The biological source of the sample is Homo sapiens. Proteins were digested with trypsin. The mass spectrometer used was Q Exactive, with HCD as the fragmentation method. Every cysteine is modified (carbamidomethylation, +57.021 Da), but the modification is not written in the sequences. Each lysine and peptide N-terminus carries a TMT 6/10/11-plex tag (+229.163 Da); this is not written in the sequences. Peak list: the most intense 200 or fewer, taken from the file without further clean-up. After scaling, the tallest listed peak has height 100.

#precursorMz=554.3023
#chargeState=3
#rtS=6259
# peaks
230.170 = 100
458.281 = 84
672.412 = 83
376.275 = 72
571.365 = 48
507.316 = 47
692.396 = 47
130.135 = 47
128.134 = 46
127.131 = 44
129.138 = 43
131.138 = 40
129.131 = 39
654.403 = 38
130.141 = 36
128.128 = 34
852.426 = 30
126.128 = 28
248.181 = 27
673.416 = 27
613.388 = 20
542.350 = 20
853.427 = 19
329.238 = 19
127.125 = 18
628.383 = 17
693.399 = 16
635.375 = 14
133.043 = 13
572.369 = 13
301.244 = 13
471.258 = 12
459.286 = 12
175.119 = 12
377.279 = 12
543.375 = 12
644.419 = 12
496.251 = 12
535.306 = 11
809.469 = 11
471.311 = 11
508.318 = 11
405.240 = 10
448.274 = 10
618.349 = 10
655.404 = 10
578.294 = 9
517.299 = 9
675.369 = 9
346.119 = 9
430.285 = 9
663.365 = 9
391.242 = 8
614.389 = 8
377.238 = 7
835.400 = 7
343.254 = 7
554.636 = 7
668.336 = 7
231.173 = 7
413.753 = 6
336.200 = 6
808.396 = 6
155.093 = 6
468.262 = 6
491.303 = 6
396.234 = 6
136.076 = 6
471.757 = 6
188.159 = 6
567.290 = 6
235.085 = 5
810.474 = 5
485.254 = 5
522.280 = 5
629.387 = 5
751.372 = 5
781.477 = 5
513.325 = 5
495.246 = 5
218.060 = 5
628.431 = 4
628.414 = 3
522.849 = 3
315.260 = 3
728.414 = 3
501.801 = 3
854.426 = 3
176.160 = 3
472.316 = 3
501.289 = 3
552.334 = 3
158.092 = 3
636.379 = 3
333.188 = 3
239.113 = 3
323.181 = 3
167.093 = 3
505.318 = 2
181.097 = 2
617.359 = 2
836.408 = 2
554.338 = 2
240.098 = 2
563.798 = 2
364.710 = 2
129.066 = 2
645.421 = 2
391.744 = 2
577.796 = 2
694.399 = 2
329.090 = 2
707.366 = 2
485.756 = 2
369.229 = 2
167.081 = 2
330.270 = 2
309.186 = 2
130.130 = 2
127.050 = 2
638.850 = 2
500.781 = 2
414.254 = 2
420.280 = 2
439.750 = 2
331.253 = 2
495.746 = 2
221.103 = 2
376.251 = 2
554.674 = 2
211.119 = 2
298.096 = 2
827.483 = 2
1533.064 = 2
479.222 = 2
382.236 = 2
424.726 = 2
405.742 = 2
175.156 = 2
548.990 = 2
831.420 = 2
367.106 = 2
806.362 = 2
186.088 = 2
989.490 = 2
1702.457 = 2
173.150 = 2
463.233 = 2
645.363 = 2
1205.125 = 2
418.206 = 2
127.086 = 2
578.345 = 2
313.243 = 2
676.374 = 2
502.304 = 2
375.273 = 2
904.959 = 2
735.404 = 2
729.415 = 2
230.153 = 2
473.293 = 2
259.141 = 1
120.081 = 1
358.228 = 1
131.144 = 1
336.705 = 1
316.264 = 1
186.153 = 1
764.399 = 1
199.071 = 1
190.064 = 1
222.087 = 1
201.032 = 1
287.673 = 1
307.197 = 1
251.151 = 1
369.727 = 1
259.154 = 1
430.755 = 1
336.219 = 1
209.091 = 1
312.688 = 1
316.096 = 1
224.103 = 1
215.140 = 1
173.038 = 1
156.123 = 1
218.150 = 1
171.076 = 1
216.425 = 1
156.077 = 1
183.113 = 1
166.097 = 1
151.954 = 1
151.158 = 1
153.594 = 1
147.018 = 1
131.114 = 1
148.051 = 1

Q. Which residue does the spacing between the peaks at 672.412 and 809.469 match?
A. Observed 137.057, residue mass 137.059, matched to histidine (H).

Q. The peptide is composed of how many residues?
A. The peptide has 10 residues.

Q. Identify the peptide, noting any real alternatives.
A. VEITHCGQMK (prob. 99%)

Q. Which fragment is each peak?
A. 376.275 = y1+ | 507.316 = y2+ | 635.375 = y3+ | 692.396 = y4+ | 852.426 = y5+ | 989.490 = y6+ | 495.246 = y6++ | 329.238 = b1+ | 458.281 = b2+ | 571.365 = b3+ | 672.412 = b4+ | 809.469 = b5+ | 405.240 = b5++ | 485.254 = b6++ | 577.796 = b8++ | 618.349 = y3-NH3+ | 675.369 = y4-NH3+ | 835.400 = y5-NH3+ | 418.206 = y5-NH3++ | 654.403 = b4-H2O+ | 396.234 = b5-H2O++ | 301.244 = a1+ | 430.285 = a2+ | 543.375 = a3+ | 644.419 = a4+ | 781.477 = a5+ | 158.092 = internal-GQ-CO | 186.088 = internal-GQ | 190.064 = internal-CG-CO | 211.119 = internal-TH-CO | 215.140 = internal-IT | 218.060 = internal-CG | 221.103 = internal-TH-H2O | 239.113 = internal-TH | 298.096 = internal-HC | 346.119 = internal-CGQ | 133.043 = immonium C(cam) | 230.170 = intact tag | 126.128 = tag reporter | 127.125 = tag reporter | 127.131 = tag reporter | 128.128 = tag reporter | 128.134 = tag reporter | 129.131 = tag reporter | 129.138 = tag reporter | 130.130 = tag reporter | 130.135 = tag reporter | 130.141 = tag reporter | 131.138 = tag reporter | 131.144 = tag reporter | 231.173 = intact tag isotope | 377.279 = y1+ isotope | 405.742 = b5++ isotope | 459.286 = b2+ isotope | 485.756 = b6++ isotope | 495.746 = y6++ isotope | 508.318 = y2+ isotope | 572.369 = b3+ isotope | 636.379 = y3+ isotope | 645.421 = a4+ isotope | 655.404 = b4-H2O+ isotope | 673.416 = b4+ isotope | 676.374 = y4-NH3+ isotope | 693.399 = y4+ isotope | 694.399 = y4+ 2nd isotope | 810.474 = b5+ isotope | 836.408 = y5-NH3+ isotope | 853.427 = y5+ isotope | 854.426 = y5+ 2nd isotope